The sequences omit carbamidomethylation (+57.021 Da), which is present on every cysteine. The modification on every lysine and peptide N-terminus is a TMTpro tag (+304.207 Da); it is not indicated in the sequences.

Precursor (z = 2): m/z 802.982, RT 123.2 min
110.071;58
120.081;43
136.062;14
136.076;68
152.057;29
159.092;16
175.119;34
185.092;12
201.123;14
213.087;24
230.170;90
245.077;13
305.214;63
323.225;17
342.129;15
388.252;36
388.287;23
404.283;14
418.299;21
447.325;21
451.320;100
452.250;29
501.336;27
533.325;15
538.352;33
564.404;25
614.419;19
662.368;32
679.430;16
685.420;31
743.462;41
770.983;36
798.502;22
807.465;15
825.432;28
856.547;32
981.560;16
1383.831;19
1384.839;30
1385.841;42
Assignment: M[Oxidation]ILELFSK
How sure: 0.99
Close rivals: -
Mods: oxidation on M1; Backbone bonds with an ion: 5 of 7; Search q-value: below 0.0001; Source protein: Glutathione S-transferase omega-1 (GSTO1, P78417); Residues: 115-122; Protein's organism: Homo sapiens; Observed mass: 1603.949 Da
Labelled peaks: imm(F) = 120.081 | tag ion = 305.214 | y1 = 451.320 | b1 = 452.250 | b2-CH4SO = 501.336 | y2 = 538.352 | b3-CH4SO = 614.419 | y3 = 685.420 | b4-CH4SO = 743.462 | precursor-CH4SO^2+ = 770.983 | y4 = 798.502 | b4 = 807.465 | b5-CH4SO = 856.547

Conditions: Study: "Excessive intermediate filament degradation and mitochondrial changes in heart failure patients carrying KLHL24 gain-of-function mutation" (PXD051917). The sample was prepared from Homo sapiens. Proteolysis: trypsin. Acquired on Orbitrap Exploris 480 with HCD.